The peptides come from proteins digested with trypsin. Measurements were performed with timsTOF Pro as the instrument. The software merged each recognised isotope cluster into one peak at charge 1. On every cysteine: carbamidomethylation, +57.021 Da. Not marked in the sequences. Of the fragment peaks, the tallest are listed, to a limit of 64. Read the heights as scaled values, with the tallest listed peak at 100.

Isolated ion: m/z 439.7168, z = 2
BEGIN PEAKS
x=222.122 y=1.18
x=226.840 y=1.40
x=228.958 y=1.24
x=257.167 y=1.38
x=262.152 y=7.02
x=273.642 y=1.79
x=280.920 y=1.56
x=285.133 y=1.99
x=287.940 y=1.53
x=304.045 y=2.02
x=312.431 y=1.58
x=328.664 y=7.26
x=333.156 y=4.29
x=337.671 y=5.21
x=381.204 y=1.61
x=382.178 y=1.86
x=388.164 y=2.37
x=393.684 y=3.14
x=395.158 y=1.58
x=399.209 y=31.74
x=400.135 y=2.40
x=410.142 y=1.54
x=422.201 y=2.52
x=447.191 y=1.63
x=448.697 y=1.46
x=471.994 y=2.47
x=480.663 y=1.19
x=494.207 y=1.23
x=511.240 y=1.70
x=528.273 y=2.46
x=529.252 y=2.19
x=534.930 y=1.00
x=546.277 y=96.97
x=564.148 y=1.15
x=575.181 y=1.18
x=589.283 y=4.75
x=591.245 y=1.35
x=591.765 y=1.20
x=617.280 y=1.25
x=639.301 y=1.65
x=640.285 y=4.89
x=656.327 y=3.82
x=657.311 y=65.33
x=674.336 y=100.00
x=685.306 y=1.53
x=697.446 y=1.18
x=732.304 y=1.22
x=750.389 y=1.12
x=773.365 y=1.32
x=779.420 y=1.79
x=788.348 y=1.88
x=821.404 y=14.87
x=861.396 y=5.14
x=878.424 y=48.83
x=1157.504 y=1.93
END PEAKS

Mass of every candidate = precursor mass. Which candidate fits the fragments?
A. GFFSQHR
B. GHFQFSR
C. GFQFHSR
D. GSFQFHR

Choice C, GFQFHSR. Matches (b and y ions) = 3 for A, 3 for B, 9 for C and 1 for D.

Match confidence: high, 99%
Assignments:
- 674.336: y5
- 546.277: y4
- 657.311: y5-NH3
- 878.424: precursor
- 399.209: y3
- 821.404: y6
- 328.664: y5-H2O++
- 262.152: y2
- 337.671: y5++
- 589.283: a5
- 333.156: b3
- 656.327: y5-H2O
- 529.252: y4-NH3
- 285.133: FH internal
- 273.642: y4++
- 617.280: b5